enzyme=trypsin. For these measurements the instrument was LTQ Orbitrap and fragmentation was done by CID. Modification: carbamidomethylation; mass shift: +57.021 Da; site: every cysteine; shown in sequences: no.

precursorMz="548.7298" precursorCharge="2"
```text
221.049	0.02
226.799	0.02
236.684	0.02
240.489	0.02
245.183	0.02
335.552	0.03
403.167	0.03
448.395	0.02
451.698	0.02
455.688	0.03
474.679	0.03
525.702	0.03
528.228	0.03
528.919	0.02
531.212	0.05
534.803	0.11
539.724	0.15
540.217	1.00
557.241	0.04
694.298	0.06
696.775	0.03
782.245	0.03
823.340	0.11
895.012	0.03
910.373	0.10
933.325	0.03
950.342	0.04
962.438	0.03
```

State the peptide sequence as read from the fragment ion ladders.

With a charge of 2+, the precursor at m/z 548.7298 amounts to 1095.445 Da as a neutral molecule.

y ions read from the C-terminal end; the starting point is water plus a proton (19.018):
y? 557.241: +538.223 = a gap that this step does not resolve
y? 694.298: +137.057 = H
y? 823.340: +129.042 = E
y? 910.373: +87.033 = S
From: last y ion; to: whole peptide (MH+); difference: 186.08 = W

Here is the b series, read from the N-terminus and starting from a proton (1.007):
b? 403.167: +402.160 = a gap that this step does not resolve
b? 540.217: +137.050 = H
b? 950.342: +410.125 = a gap that this step does not resolve
End of the b ladder to MH+ - H2O: 128.10 = K

Reading, N- to C-terminus: WSEH<410.125>K (unresolved stretches are given as masses).

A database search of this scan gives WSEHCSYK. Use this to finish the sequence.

410.125: C[Carbamidomethyl]SY, 410.126 by calculation
Its calculated mass is 1095.444 Da, and the precursor gives 1095.445.

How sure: 0.99
Fragment assignments: b4 = 540.22 | p-H2O++ = 539.72 | y6 = 823.34 | y7 = 910.37 | y5 = 694.30 | y4 = 557.24 | b7 = 950.34 | b3 = 403.17 | y7++ = 455.69